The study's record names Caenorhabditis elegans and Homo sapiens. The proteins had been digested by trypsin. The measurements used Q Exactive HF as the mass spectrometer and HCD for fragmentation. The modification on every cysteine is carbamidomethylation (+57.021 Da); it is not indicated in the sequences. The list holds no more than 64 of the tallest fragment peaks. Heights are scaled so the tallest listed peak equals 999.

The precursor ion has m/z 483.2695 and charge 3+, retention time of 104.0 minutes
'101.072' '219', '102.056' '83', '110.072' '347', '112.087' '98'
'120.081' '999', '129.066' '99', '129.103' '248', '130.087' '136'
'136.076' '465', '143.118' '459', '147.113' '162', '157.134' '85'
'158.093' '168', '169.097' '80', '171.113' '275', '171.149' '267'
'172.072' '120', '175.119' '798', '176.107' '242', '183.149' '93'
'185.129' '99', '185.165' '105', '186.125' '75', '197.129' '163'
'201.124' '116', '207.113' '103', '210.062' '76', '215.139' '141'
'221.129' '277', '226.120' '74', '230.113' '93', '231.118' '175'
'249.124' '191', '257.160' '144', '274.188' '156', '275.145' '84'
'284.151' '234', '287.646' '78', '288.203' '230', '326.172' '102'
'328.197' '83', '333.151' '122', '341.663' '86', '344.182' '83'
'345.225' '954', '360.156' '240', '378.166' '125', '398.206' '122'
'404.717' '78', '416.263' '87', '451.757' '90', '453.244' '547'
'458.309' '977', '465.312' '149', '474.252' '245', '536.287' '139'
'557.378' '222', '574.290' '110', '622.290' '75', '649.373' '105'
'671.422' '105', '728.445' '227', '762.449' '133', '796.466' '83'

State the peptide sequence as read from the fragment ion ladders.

The precursor is at m/z 483.2695, its charge is 3+, and its neutral mass is 1446.787 Da.

From a start of water plus a proton (19.018), the y ions read from the C-terminal end:
y1 175.119: +156.101 = R
y2 274.188: +99.069 = V
y3 345.225: +71.037 = A
y4 458.309: +113.084 = L/I
y5 557.378: +99.069 = V
y6 671.422: +114.044 = N
y7 728.445: +57.023 = G
Spacing between the final y ion and MH+: 719.35 = an unresolved gap

Here is the b series, read from the N-terminus and starting from a proton (1.007):
b2 249.124: +248.117 = a gap that fits F + T (order open)
b3 378.166: +129.042 = E

From b 378.166, y 728.445 and the neutral mass: 342.19 = a gap that fits R + W (order open)

Together the steps give (248.117 Da)E(342.19 Da)GNVLAVR, with each open stretch written as its mass. L = Leu or Ile.

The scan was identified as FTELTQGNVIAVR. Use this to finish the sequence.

- FT: calculated 248.116, observed 248.117
- LTQ: calculated 342.190, observed 342.19
The peptide's calculated mass is 1446.783 Da.

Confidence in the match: 0.99
Interpreted peaks: 101.07 immonium Q | 102.06 immonium E | 112.09 immonium R-NH3 | 120.08 immonium F | 143.12 internal AV-CO | 157.13 internal IA-CO | 158.09 y1-NH3+ | 171.11 internal AV | 172.07 internal GN | 175.12 y1+ | 185.13 internal IA | 197.13 internal LT-H2O | 215.14 internal LT | 221.13 a2+ | 230.11 internal TQ | 249.12 b2+ | 257.16 y2-NH3+ | 274.19 y2+ | 326.17 internal TEL-H2O | 328.20 y3-NH3+ | 344.18 internal TEL | 345.23 y3+ | 360.16 b3-H2O+ | 378.17 b3+ | 458.31 y4+ | 557.38 y5+ | 574.29 b5-H2O+ | 671.42 y6+ | 728.45 y7+